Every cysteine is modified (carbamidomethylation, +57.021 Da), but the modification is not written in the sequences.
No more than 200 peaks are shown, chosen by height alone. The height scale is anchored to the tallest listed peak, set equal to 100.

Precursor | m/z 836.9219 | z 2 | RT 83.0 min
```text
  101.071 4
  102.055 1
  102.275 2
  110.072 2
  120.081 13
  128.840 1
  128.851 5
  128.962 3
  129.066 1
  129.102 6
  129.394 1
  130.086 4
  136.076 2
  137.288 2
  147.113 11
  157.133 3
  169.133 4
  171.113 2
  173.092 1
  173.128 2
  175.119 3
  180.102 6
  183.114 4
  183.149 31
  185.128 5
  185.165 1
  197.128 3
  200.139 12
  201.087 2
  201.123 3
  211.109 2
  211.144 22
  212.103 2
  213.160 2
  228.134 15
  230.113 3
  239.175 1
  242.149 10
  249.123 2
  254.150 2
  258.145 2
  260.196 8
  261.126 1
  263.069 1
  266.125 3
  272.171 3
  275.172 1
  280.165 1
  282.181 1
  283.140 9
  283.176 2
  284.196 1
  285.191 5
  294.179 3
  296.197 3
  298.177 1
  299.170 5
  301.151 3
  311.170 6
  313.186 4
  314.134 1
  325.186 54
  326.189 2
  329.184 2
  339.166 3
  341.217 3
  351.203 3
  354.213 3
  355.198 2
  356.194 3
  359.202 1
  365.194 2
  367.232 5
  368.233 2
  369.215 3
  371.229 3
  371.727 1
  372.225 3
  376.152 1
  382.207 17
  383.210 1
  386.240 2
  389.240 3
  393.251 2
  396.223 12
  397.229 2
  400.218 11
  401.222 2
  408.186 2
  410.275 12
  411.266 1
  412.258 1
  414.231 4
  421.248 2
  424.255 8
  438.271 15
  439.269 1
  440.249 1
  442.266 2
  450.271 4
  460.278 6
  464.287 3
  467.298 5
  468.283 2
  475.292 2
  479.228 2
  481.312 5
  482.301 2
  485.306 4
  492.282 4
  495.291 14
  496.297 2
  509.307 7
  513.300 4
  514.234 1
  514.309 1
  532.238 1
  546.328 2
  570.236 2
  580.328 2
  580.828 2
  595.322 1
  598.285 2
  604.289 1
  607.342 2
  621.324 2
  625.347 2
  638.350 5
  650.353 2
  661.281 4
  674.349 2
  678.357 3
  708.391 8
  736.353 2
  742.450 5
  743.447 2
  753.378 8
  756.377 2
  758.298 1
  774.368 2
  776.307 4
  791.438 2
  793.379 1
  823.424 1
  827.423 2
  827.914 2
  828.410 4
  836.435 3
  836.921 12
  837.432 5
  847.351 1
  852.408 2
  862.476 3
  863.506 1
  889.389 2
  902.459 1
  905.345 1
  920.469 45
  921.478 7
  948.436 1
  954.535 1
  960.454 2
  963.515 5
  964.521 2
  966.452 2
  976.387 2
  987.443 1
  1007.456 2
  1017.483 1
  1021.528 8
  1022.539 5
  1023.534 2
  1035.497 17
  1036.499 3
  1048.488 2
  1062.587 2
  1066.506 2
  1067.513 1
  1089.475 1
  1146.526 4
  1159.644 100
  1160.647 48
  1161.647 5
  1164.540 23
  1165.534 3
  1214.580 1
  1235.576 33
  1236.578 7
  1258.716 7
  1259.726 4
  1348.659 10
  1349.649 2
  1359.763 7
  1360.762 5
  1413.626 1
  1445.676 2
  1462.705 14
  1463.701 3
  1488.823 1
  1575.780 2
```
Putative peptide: PLNLAEDPDTFAELK
Confidence: secure, 99%
Modified residues: none | Monoisotopic mass: 1671.8356 Da | Share of listed intensity explained: 47% | Bonds covered: 14 of 14 | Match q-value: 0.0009 | Stretches of unproven order: none
What each peak is: 325.186 b(3); 920.469 y(8); 1235.576 y(11); 183.149 a(2); 1164.540 y(10); 211.144 b(2); 1035.497 y(9); 228.134 internal LN; 438.271 b(4); 1462.705 y(13); 120.081 F immonium; 200.139 internal LN-CO; 836.921 parent^2; 410.275 a(4); 147.113 y(1); 1348.659 y(12); 260.196 y(2); 708.391 y(6); 753.378 b(7); 509.307 b(5); 1236.578 y(11) M+1; 921.478 y(8) M+1; 460.278 y(4); 129.102 y(1)-H2O; 299.170 internal NLA; 638.350 b(6); 185.128 internal LA; 481.312 a(5); 492.282 b(5)-NH3; 828.410 parent-NH3^2; 130.086 y(1)-NH3; 1146.526 y(10)-H2O; 661.281 internal PDTFAE; 1463.701 y(13) M+1; 157.133 internal LA-CO; 341.217 internal LNL; 1165.534 y(10) M+1; 389.240 y(3); 1036.499 y(9) M+1; 371.229 y(3)-H2O; 607.342 y(5); 326.189 b(3) M+1; 249.123 internal TF; 442.266 y(4)-H2O; 736.353 b(7)-NH3; 1575.780 y(14); 827.914 parent-H2O^2; 1048.488 b(10)-H2O; 421.248 b(4)-NH3; 1445.676 y(13)-NH3; 201.087 internal AE; 1066.506 b(10); 621.324 b(6)-NH3; 1067.513 b(10) M+1; 1017.483 y(9)-H2O; 902.459 y(8)-H2O; 314.134 internal PDT; 412.258 internal LNLA; 102.055 E immonium; 823.424 y(7); 173.092 internal AE-CO; 948.436 b(9)-NH3; 532.238 internal PDTFA

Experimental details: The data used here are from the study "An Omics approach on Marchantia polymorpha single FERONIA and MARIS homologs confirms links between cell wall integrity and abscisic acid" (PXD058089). The sample was prepared from Marchantia polymorpha. Sample conditions: run type: fraction series; material: thallus with rhizoids; pooled conditions: Tak-1, Tak-2, Mpfer-1, Mpmri-1; extract: strong cation exchange fractionation; fraction: SCX fraction 6. Digestion: trypsin. Fragmentation was carried out by HCD, with Q Exactive Plus as the instrument.